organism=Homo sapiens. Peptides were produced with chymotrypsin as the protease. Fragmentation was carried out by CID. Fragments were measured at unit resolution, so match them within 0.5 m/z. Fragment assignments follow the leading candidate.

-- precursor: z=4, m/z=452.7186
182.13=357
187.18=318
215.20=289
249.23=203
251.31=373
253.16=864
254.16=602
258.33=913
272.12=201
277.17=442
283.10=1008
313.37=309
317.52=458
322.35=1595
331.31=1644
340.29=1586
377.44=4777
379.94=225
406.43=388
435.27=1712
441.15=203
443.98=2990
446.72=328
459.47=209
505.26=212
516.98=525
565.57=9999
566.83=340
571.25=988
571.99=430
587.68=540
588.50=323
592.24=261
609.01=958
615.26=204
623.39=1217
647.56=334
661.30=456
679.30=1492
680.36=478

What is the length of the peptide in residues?
16 amino acid residues.

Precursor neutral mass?
Result 1806.845 Da; calc: (m/z − 1.00728) × 4.

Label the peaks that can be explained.
258.33 y4++ | 459.47 y8++ | 565.57 y10++ +PD | 377.44 y10+++ | 609.01 y11++ +S | 435.27 y12+++ +S | 505.26 b4 | 253.16 b4++ | 592.24 b5 +S | 679.30 b6 +S | 340.29 b6++ | 661.30 b6-H2O | 680.36 b6 iso1

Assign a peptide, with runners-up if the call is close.
TKC(+57.02)DSSPDSAEDVRKL
Conf.: 99%

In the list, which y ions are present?
y4, y8, y10, y11 and y12.

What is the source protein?
Alpha-2-HS-glycoprotein (AHSG, P12763, Bos taurus), residues 130 to 145.

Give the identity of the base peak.
m/z 565.57 is assigned as y10++, that is, the last 10 residues (PDSAEDVRKL), charge 2+.